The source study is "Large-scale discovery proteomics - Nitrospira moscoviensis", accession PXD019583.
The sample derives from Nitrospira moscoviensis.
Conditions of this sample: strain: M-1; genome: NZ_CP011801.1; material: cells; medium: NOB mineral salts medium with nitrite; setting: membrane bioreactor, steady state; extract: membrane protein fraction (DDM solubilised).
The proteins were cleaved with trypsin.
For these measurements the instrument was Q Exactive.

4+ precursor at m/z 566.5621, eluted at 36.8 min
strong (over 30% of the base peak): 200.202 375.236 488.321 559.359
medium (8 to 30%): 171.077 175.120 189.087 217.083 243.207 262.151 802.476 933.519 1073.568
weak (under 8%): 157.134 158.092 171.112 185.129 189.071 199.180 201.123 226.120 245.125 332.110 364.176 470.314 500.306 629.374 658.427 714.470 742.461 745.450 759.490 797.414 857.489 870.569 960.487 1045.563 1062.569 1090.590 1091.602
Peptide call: TDDPVRLYLKEMGSVALLSR
Match probability: 0.99
Elemental formula: C99H167N27O31S
Backbone bonds with an ion: 15 of 19
Precursor neutral mass: 2262.219 Da
Order taken from the database: T1-D2, P4-L7
Assignments:
* 157.134 = internal-AL-CO
* 158.092 = y1-NH3
* 171.112 = internal-VA
* 175.120 = y1
* 185.129 = internal-AL
* 189.071 = internal-MG
* 189.087 = a2
* 201.123 = internal-LS
* 217.083 = b2
* 245.125 = y2-NH3
* 262.151 = y2
* 332.110 = b3
* 375.236 = y3
* 470.314 = y4-H2O
* 488.321 = y4
* 559.359 = y5
* 658.427 = y6
* 742.461 = internal-PVRLYL
* 745.450 = y7
* 797.414 = b7
* 802.476 = y8
* 933.519 = y9
* 960.487 = b8
* 1062.569 = y10
* 1073.568 = b9